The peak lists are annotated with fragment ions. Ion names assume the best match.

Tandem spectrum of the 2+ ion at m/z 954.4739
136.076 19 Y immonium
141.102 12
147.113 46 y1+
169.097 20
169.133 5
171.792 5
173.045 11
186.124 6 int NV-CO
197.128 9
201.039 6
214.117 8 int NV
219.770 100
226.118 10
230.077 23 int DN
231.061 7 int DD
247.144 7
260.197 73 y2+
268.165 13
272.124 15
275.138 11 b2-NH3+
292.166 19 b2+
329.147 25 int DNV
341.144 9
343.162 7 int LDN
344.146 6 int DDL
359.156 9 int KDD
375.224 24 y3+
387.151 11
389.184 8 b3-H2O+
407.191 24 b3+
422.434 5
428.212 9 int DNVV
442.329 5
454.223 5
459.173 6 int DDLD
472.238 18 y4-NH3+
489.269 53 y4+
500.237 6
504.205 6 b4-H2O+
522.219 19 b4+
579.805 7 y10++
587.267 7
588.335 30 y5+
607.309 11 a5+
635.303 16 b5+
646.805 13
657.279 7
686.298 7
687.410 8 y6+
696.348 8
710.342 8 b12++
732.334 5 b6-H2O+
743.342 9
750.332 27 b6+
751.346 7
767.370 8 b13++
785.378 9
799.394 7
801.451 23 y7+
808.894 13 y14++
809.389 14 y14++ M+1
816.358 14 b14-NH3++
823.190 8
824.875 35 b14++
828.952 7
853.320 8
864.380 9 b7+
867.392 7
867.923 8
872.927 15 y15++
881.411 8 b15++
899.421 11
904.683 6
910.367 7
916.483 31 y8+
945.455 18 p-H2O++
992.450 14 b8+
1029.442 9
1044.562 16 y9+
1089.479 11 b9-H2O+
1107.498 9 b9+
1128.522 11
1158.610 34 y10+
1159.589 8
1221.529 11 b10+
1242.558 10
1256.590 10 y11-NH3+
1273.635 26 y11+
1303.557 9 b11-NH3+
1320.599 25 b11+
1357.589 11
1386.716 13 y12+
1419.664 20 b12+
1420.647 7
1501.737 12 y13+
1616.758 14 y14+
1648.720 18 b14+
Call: YKDDLDNKDNVVNDIK
How sure: almost certain, 99%
Formula: C81H130N22O31; Calculated monoisotopic mass: 1906.9272 Da; Intensity explained: 69%; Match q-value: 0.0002; Source protein: Tetratricopeptide repeat protein, putative (PF3D7_1241900, Q8I510); Residues the ladder does not order: none

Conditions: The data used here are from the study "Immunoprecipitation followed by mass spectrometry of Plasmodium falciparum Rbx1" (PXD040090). The biological source of the sample is Plasmodium falciparum 3D7. Conditions of this sample: genotype: episomal PfRbx1-myc expression; treatment: Myc-Trap immunoprecipitation; extract: anti-Myc immunoprecipitate eluate. Enzyme: trypsin. Run on Q Exactive HF, fragmented with HCD.